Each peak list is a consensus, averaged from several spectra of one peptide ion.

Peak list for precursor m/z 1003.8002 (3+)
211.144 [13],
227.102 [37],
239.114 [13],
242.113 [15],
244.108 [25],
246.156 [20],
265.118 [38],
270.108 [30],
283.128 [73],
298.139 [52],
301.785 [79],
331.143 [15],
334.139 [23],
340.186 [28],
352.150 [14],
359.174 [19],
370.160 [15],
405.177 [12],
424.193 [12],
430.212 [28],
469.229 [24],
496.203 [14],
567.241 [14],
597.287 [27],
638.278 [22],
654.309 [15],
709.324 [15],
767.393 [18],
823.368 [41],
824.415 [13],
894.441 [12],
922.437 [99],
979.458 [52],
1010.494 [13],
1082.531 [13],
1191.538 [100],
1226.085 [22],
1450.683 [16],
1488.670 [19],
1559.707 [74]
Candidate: THGAGPTSNVGPDPEAAPIEEQGLGWASTY
Match probability: 0.90
Mods: none | Chemical formula: C131H193N35O47 | Calculated monoisotopic mass: 3008.3788 Da | Intensity explained: 71% | Source protein: Catalase-peroxidase (katG, P13029) | Position in protein: 272-301
Matched peaks:
211.144 int. PI
227.102 int. PE
239.114 b2
244.108 int. GW
265.118 y2-H2O
270.108 int. GPD
283.128 y2
298.139 int. PEA
340.186 int. PIE
352.150 y3-H2O
370.160 y3
424.193 b5
469.229 int. PIEE
597.287 int. PIEEQ
654.309 int. PIEEQG
709.324 b8
823.368 b9
894.441 a10
922.437 b10
979.458 b11
1191.538 b13
1450.683 y13
1488.670 b16
1559.707 b17

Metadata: The sample comes from Escherichia coli. How were the ions fragmented? By HCD.